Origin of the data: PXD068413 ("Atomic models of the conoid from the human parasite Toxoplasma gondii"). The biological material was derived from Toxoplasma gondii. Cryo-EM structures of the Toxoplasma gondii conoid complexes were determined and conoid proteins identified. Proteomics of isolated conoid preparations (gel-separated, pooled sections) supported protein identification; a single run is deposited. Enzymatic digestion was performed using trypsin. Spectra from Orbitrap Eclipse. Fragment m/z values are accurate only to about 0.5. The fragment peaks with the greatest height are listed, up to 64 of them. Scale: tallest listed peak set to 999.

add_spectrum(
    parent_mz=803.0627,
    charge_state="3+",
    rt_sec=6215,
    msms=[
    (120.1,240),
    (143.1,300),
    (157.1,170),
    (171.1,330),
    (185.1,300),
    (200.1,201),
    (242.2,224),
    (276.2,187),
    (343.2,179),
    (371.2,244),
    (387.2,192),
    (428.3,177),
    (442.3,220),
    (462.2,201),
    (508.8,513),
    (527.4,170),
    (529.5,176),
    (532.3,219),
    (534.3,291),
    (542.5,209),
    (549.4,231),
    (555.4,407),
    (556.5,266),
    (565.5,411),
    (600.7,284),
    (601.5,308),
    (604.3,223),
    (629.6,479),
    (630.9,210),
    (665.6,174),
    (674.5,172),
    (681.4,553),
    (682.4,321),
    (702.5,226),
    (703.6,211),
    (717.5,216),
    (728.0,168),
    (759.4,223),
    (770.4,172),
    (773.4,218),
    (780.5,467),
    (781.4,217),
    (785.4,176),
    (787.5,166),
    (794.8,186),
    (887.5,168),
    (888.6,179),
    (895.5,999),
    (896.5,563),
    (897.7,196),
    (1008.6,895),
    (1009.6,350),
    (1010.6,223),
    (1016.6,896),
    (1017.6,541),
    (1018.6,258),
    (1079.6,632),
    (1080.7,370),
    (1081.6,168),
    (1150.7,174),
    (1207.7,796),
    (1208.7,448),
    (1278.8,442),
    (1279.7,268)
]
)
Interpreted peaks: 120.1 is imm F, 143.1 is a2, 171.1 is b2, 242.2 is b3, 276.2 is y2, 371.2 is b4, 442.3 is b5, 527.4 is a6, 534.3 is y4, 555.4 is b6, 565.5 is b11(2+), 604.3 is y11(2+), 629.6 is b13(2+), 674.5 is a7, 681.4 is y5, 682.4 is y5+i, 702.5 is b7, 773.4 is b8, 780.5 is y6, 781.4 is y6+i, 887.5 is b9, 895.5 is y7, 896.5 is y7+i, 1008.6 is y8, 1009.6 is y8+i, 1016.6 is b10, 1017.6 is b10+i, 1079.6 is y9, 1080.7 is y9+i, 1150.7 is y10, 1207.7 is y11, 1208.7 is y11+i, 1278.8 is y12, 1279.7 is y12+i
Possible sequences: {"AVAEALM(ox)ANELAGAALDVFEEEK": "99%"}
Calculated monoisotopic mass: 2406.1625 Da
Explained intensity: 67%
Backbone bonds with an ion: 19 of 22
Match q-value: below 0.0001
Protein: D-3-phosphoglycerate dehydrogenase (TGME49_239820, A0A125YMY9)
Location: 252-274
Observed mass: 2406.166 Da